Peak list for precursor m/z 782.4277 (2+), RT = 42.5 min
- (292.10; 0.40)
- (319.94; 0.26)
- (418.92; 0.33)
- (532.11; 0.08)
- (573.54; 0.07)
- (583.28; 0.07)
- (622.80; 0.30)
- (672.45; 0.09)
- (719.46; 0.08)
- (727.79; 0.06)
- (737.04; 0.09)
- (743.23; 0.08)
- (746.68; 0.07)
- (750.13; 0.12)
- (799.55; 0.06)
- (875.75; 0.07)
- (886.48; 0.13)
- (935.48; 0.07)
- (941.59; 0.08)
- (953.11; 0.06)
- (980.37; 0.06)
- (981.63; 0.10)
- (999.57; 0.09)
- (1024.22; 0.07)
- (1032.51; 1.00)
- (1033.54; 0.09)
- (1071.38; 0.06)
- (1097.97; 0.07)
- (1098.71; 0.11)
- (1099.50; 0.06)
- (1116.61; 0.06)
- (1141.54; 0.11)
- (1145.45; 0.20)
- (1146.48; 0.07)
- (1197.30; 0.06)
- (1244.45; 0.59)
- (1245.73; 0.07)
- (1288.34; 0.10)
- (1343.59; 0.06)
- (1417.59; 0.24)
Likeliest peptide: (cam)-YVVLPRPVC(cam)FEK (0.80)
Precursor neutral mass: 1562.841 Da
Fragment annotation: 583.28 y4, 935.48 y7, 1032.51 y8, 1145.45 y9, 1244.45 y10, 622.80 y10^2+, 1343.59 y11, 672.45 y11^2+, 319.94 b2, 418.92 b3, 532.11 b4, 981.63 b8, 1141.54 b9, 1288.34 b10, 1417.59 b11, 292.10 a2, 1033.54 y8 M+1, 1146.48 y9 M+1

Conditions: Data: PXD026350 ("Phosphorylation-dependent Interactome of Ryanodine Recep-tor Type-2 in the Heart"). Species sampled: Mus musculus. The study maps proteins that bind the cardiac ryanodine receptor RyR2 in mouse ventricles and asks how phosphorylation at serine 2814 changes these interactions. Wild-type ventricular lysates were pulled down with anti-RyR2 antibody, IgG isotype control or beads only. Parallel anti-RyR2 pull-downs were done from wild-type, S2814A (non-phosphorylatable) and S2814D (phosphomimetic) knock-in mice. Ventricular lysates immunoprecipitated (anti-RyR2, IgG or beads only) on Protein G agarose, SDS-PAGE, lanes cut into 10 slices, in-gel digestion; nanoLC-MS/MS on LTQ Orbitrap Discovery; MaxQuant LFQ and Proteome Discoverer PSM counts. Conditions of this sample: material: heart ventricle lysate. Digestion protease: trypsin. The instrument was LTQ Orbitrap Discovery, and the fragmentation method was CID. Fragment tolerance: 0.5 m/z.